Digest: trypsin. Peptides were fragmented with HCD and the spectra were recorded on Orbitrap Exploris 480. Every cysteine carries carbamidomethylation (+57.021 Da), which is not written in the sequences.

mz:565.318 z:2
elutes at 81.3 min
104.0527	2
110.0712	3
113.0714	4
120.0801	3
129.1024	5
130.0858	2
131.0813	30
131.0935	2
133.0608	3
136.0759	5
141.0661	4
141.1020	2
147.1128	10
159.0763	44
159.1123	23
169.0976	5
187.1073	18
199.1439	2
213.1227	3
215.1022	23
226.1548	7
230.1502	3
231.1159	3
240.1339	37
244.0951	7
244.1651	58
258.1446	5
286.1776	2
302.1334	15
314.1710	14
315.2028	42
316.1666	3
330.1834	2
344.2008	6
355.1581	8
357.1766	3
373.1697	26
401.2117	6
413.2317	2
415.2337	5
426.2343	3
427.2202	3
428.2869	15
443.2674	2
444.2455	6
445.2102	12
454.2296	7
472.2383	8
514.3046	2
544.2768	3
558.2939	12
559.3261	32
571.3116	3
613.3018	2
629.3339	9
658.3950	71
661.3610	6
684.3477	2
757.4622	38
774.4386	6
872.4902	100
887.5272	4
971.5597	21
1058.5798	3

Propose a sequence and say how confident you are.
1) ASVDVVMIAPK - 0.99

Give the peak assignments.
104.0527 imm(M) | 129.1024 y1-H2O | 130.0858 y1-NH3 | 131.0813 a2 | 141.0661 b2-H2O | 141.1020 int. AP-CO | 147.1128 y1 | 159.0763 b2 | 159.1123 int. SV-CO | 169.0976 int. AP | 187.1073 int. SV | 199.1439 int. VV | 215.1022 int. VD | 226.1548 y2-H2O | 230.1502 a3 | 231.1159 int. VM | 240.1339 b3-H2O | 244.1651 y2 | 258.1446 b3 | 302.1334 int. SVD | 314.1710 int. VDV | 315.2028 y3 | 316.1666 int. MIA | 330.1834 int. VVM | 344.2008 int. VMI | 355.1581 b4-H2O | 373.1697 b4 | 415.2337 int. VMIA | 428.2869 y4 | 443.2674 int. VVMI | 444.2455 a5 | 445.2102 int. DVVM | 454.2296 b5-H2O | 472.2383 b5 | 559.3261 y5 | 571.3116 b6 | 658.3950 y6 | 757.4622 y7 | 872.4902 y8 | 971.5597 y9

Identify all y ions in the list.
y1, y2, y3, y4, y5, y6, y7, y8 and y9.

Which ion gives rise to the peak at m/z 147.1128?
Ion: y1. m/z: 147.1128. Corresponds to the last residue (K), charge 1+.